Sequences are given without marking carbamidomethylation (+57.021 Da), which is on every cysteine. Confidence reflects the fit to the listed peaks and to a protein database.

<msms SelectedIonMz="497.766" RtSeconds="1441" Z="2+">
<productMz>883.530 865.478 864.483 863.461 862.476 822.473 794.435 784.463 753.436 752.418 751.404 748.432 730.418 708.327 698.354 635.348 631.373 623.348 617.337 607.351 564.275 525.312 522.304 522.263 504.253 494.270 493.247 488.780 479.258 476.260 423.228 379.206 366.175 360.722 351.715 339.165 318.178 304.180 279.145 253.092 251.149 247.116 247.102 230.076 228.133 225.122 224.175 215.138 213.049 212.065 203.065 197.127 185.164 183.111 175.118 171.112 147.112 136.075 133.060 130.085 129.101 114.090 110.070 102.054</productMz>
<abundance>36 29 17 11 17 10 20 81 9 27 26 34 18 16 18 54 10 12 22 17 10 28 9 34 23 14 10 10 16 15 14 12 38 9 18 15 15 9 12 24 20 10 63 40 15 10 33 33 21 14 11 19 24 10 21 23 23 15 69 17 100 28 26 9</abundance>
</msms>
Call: (ac)-VKDHLINN - 0.75; something else - 0.25
Neutral mass: 993.517 Da
Assigned peaks: 110.070 = imm H | 114.090 = a1 | 133.060 = y1 | 230.076 = y2-NH3 | 247.102 = y2 | 318.178 = b5++ | 366.175 = internal DHL | 423.228 = b7-NH3++ | 479.258 = internal DHLI | 494.270 = a4 | 504.253 = b4-H2O | 522.263 = b4 | 607.351 = a5 | 617.337 = b5-H2O | 635.348 = b5 | 708.327 = y6-NH3 | 730.418 = b6-H2O | 748.432 = b6 | 862.476 = b7

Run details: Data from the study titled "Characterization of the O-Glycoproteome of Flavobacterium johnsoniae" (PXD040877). The sample was obtained from Flavobacterium johnsoniae UW101. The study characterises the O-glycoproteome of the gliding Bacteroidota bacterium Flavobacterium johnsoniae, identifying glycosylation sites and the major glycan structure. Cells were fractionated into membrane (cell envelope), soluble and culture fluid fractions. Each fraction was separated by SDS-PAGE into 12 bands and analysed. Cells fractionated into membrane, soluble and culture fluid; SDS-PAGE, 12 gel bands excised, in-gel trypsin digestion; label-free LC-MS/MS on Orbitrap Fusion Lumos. The sample: strain: UW101; material: soluble fraction; extract: SDS-PAGE gel bands, trypsin digest. The digest was prepared with trypsin. Note that the instrument was Orbitrap Fusion Lumos.